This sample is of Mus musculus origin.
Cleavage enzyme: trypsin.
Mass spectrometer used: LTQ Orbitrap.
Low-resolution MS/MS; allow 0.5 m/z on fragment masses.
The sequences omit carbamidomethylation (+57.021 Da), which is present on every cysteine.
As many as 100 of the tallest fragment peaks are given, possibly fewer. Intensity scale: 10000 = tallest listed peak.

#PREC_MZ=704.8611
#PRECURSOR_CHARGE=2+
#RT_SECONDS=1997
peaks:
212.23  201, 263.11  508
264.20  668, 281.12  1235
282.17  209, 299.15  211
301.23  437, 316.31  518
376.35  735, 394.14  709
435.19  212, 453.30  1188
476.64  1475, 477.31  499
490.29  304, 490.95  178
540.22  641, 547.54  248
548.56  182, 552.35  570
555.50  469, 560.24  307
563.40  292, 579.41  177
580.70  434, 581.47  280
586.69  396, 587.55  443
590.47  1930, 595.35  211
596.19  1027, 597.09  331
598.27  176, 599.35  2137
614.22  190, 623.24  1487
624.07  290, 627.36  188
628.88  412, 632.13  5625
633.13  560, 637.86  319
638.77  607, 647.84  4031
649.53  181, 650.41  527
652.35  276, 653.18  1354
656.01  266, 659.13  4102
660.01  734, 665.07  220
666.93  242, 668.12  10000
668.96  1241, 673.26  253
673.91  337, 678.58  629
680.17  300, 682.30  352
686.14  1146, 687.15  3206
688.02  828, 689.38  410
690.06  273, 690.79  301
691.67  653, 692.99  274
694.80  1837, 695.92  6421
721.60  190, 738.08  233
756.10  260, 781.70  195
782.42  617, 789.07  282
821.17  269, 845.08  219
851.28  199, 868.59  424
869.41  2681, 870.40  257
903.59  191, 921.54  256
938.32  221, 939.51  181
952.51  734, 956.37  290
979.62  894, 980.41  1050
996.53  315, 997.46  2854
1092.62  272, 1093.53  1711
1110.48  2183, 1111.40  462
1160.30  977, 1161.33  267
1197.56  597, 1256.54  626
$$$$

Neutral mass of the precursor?
1407.708 Da, which is the difference m/z − 1.00728 multiplied by 2.

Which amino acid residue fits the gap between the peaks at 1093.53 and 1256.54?
The spacing of 163.01 matches tyrosine (Y), whose residue mass is 163.06.

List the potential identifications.
#1 NPSLQSETVHYK[Label:13C(6)] (confident)

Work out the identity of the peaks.
b2 212.23, b3-H2O 281.12, y2 316.31, b4-H2O 394.14, y3 453.30, b5 540.22, y4 552.35, y10-H2O++ 590.47, y10++ or a6 599.35, b6 627.36, y11++ 647.84, y5 653.18, precursor-H2O++ 695.92, y6 782.42, y7 869.41, y7 isotope 870.40, b9-H2O 938.32, b9 956.37, y8-NH3 980.41, y8 997.46, y9-H2O 1092.62, b10 1093.53, y9 1110.48, y9 isotope 1111.40, y10 1197.56, b11 1256.54